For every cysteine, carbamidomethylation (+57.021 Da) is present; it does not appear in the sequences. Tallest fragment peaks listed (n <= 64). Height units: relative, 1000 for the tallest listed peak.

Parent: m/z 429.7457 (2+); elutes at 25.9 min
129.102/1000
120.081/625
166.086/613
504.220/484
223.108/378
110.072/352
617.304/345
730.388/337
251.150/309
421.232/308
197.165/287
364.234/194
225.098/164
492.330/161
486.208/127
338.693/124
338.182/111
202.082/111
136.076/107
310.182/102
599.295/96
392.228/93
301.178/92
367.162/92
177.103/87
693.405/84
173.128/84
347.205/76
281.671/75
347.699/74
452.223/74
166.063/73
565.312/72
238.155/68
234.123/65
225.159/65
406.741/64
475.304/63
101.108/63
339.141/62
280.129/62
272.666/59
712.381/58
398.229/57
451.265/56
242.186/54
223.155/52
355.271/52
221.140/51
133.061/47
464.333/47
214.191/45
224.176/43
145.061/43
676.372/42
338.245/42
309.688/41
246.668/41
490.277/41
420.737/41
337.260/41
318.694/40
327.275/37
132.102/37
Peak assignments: 101.108 a1; 110.072 immonium H; 120.081 immonium F; 145.061 internal-SG; 166.086 y1; 202.082 internal-SGG; 214.191 a2; 223.108 y2; 223.155 internal-IH-CO; 224.176 b2-H2O; 225.098 internal-HS; 225.159 b2-NH3; 238.155 b4-NH3++; 242.186 b2; 246.668 b4++; 251.150 internal-IH; 280.129 y3; 281.671 b5-NH3++; 309.688 b6-H2O++; 310.182 b6-NH3++; 318.694 b6++; 327.275 a3; 337.260 b3-H2O; 338.182 internal-IHS; 338.245 b3-NH3; 338.693 b7-NH3++; 339.141 internal-HSGG; 347.205 b7++; 355.271 b3; 364.234 internal-IIH; 367.162 y4; 420.737 precursor-H2O++; 421.232 precursor-NH3++; 451.265 internal-IIHS; 464.333 a4; 475.304 b4-NH3; 486.208 y5-H2O; 492.330 b4; 504.220 y5; 599.295 y6-H2O; 617.304 y6; 676.372 b7-NH3; 693.405 b7; 712.381 y7-H2O; 730.388 y7
Assignment: KIIHSGGF - 0.99
Modifications: none; Mass error: +1.1 ppm; Share of listed intensity explained: 72%; Backbone bonds with an ion: 7 of 7; Protein match: Guanine nucleotide-binding protein G(z) subunit alpha (GNAZ, P19086); Position in protein: 54-61; Precursor neutral mass: 857.477 Da; Cleavage: one end was not made by the enzyme

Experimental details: Source species: Homo sapiens. The sample: material: prefrontal cortex, sarkosyl-insoluble filament extract; clinical group: FTLD-TDP type C; extract: sarkosyl-insoluble, chymotrypsin digest; fraction: 3. Proteolysis was carried out with chymotrypsin. Mass spectrometer: Q Exactive Plus. Fragmentation method: HCD.